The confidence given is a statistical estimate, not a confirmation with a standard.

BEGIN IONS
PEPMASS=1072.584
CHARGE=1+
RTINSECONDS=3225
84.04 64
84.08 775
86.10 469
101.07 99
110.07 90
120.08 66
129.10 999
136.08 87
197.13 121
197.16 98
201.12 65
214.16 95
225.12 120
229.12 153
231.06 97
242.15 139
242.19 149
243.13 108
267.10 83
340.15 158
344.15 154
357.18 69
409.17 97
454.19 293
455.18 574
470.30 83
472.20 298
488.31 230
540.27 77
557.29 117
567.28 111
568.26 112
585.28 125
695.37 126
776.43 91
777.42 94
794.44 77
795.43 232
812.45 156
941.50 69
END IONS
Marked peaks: 488.31 (y4), 242.15 (b2), 357.18 (b3), 472.20 (b4), 585.28 (b5), 812.45 (b7), 941.50 (b8), 243.13 (y2-H2O), 470.30 (y4-H2O), 454.19 (b4-H2O), 455.18 (b4-NH3), 567.28 (b5-H2O), 568.26 (b5-NH3), 695.37 (b6-H2O), 794.44 (b7-H2O), 795.43 (b7-NH3), 101.07 (a1), 214.16 (a2), 557.29 (a5), 201.12 (int(LD-CO)), 229.12 (int(LD)), 231.06 (int(DD)), 242.19 (int(LK)), 344.15 (int(LDD)), 84.04 (E-H2O immonium), 84.08 (K-NH3 immonium), 86.10 (L/I immonium)
Possible identities: {"QLDDLKVEL": "almost certain, 99%"}
Modified residues: none | Theoretical neutral mass: 1071.5812 Da | Intensity explained: 70% | Protein's organism: Homo sapiens | Precursor neutral mass: 1071.577 Da | Residues the ladder does not order: Q1-L2, K6-V7

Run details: Sample origin: Homo sapiens. Immunopeptidomics study profiling the HLA class I ligandome (peptides presented by HLA class I) of the colorectal cancer cell line HCT15 carrying beta-2-microglobulin (HCT15/b2m). HLA class I complexes were immunoprecipitated with the W6/32 antibody and the eluted peptides analysed by LC-MS/MS; a single run is deposited. No enzymatic digestion preceded the measurement of these peptides. Recorded on Q Exactive.